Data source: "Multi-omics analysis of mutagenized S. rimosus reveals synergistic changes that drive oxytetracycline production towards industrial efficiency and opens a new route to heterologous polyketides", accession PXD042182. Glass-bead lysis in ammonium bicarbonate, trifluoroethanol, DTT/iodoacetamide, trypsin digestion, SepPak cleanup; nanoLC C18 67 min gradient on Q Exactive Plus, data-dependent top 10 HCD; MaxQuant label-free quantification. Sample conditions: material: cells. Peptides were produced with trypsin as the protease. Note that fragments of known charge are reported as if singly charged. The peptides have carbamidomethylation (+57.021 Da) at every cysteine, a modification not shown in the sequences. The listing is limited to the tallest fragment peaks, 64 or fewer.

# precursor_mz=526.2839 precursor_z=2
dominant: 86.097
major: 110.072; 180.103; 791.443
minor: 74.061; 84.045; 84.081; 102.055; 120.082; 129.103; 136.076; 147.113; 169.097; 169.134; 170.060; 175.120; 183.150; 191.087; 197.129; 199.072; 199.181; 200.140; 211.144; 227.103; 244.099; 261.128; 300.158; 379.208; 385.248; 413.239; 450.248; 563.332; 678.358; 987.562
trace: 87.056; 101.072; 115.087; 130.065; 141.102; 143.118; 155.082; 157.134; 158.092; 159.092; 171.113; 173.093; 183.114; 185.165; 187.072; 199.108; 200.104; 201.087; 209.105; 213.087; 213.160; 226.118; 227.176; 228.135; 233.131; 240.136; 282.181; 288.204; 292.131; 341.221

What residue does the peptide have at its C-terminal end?
R, that is, arginine.

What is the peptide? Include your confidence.
LM[Oxidation]LDIAGFR, probability 99%

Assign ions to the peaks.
{"imm. L/I": 86.097, "imm. F": 120.082, "y1-NH3": 158.092, "y1": 175.120, "b2-CH4SO": 197.129, "a2": 233.131, "b2": 261.128, "internal-DIA": 300.158, "y3": 379.208, "internal-LDIA": 413.239, "y4": 450.248, "y5": 563.332, "y6": 678.358, "y7": 791.443}